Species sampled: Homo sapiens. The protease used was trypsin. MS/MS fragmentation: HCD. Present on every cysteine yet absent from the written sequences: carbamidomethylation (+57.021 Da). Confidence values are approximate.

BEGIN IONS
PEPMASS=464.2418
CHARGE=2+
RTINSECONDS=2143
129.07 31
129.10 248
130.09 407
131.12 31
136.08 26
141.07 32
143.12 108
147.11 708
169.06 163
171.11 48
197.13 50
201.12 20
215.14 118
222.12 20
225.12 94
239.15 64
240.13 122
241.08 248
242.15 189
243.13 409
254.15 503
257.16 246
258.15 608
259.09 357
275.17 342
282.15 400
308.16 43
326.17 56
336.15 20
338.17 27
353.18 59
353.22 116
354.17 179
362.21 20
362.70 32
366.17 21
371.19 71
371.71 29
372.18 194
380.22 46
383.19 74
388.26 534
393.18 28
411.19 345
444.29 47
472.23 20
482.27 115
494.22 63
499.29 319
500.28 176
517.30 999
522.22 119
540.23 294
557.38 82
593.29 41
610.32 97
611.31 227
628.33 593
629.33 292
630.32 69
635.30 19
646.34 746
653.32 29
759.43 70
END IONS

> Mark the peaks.
147.11 y1 +K | 275.17 y2 +Q | 388.26 y3 +L | 517.30 y4 +E | 646.34 y5 +E | 759.43 y6 +L | 380.22 y6^2 | 169.06 b2 +(pyro)-QG | 282.15 b3 +L | 411.19 b4 +E | 540.23 b5 +E | 653.32 b6 +L | 129.10 y1-H2O | 130.09 y1-NH3 | 257.16 y2-H2O | 258.15 y2-NH3 | 499.29 y4-H2O | 628.33 y5-H2O | 371.71 y6-NH3^2 | 393.18 b4-H2O | 522.22 b5-H2O | 635.30 b6-H2O | 141.07 a2 | 254.15 a3 | 383.19 a4 | 143.12 int. GL-CO | 171.11 int. GL | 215.14 int. LE-CO | 225.12 int. LE-H2O | 241.08 int. EE-H2O | 242.15 int. LQ | 243.13 int. LE | 259.09 int. EE | 354.17 int. LEE-H2O | 372.18 int. LEE

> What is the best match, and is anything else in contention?
(pyro)-QGLEELQK
Chance of being right: 99%

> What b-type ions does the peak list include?
b2, b3, b4, b5 and b6.